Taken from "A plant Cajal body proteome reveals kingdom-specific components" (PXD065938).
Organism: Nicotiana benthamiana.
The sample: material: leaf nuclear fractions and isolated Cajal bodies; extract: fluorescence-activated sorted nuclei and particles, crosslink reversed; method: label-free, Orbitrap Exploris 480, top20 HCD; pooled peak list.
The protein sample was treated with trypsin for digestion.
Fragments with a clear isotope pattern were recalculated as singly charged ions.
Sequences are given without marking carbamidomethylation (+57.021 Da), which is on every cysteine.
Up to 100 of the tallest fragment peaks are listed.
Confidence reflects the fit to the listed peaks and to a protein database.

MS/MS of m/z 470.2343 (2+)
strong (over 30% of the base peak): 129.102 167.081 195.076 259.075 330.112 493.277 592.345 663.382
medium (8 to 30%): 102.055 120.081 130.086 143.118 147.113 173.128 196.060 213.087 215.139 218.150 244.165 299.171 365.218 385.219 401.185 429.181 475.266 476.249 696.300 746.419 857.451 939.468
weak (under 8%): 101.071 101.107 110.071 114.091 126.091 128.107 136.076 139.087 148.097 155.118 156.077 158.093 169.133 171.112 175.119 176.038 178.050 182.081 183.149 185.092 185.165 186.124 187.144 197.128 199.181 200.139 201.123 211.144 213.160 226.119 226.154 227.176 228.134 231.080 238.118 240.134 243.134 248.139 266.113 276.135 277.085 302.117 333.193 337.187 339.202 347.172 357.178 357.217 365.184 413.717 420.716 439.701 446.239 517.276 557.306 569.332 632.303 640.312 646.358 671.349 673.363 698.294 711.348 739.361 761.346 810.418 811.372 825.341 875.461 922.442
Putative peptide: EM(ox)AVQFAK, probability 99%
Elemental formula: C41H66N10O13S
Cleavages seen: 7 of 7
Observed mass: 938.454 Da
Residues whose order the peaks leave open: none
Peaks accounted for:
147.113 y1
218.150 y2
365.218 y3
493.277 y4
592.345 y5
663.382 y6
810.418 y7
277.085 b2
129.102 y1-18
130.086 y1-17
200.139 y2-18
201.123 y2-17
475.266 y4-18
476.249 y4-17
646.358 y6-17
746.419 y7-64
213.087 b2-64
259.075 b2-18
330.112 b3-18
429.181 b4-18
102.055 a1
143.118 int(AV-28)
171.112 int(AV)
228.134 int(VQ)
248.139 int(QF-28)
276.135 int(QF)
299.171 int(AVQ)
347.172 int(QFA)
446.239 int(AVQF)
101.071 immonium Q
101.107 immonium K
120.081 immonium F